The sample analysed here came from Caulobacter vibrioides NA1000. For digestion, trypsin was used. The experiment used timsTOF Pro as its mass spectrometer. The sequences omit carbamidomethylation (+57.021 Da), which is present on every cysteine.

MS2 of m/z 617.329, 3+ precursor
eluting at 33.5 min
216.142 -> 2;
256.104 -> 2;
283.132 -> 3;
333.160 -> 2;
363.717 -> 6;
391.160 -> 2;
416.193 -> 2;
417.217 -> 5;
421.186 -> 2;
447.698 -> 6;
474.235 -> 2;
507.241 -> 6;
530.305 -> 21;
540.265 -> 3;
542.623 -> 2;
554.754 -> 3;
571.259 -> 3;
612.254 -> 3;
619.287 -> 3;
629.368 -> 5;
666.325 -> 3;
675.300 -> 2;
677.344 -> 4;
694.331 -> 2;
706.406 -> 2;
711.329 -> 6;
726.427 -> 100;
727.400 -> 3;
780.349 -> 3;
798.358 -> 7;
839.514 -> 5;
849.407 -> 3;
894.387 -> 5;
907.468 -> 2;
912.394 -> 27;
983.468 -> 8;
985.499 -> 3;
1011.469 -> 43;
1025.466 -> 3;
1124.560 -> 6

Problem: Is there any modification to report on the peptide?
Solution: Yes, as follows: oxidation on M2.

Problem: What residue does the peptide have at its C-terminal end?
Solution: Arginine, i.e. R.

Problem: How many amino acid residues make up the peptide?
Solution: 18 residues long.

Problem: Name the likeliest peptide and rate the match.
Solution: AM[+15.9949]QGHAVSNVIPVIGANR
Confidence: confident, 99%

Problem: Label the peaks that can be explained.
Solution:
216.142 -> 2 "?";
256.104 -> 2 "?";
283.132 -> 3 "?";
333.160 -> 2 "?";
363.717 -> 6 "y(7)++";
391.160 -> 2 "?";
416.193 -> 2 "?";
417.217 -> 5 "y(4)";
421.186 -> 2 "?";
447.698 -> 6 "b(9)-H2O++";
474.235 -> 2 "?";
507.241 -> 6 "?";
530.305 -> 21 "y(5)";
540.265 -> 3 "?";
542.623 -> 2 "?";
554.754 -> 3 "?";
571.259 -> 3 "?";
612.254 -> 3 "b(6)";
619.287 -> 3 "?";
629.368 -> 5 "y(6)";
666.325 -> 3 "?";
675.300 -> 2 "?";
677.344 -> 4 "?";
694.331 -> 2 "?";
706.406 -> 2 "?";
711.329 -> 6 "b(7)";
726.427 -> 100 "y(7)";
727.400 -> 3 "?";
780.349 -> 3 "b(8)-H2O";
798.358 -> 7 "b(8)";
839.514 -> 5 "y(8)";
849.407 -> 3 "?";
894.387 -> 5 "b(9)-H2O";
907.468 -> 2 "?";
912.394 -> 27 "b(9)";
983.468 -> 8 "a(10)";
985.499 -> 3 "?";
1011.469 -> 43 "b(10)";
1025.466 -> 3 "?";
1124.560 -> 6 "b(11)"

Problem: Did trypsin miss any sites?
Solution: No, none.

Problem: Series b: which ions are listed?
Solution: b6, b7, b8, b9, b10 and b11.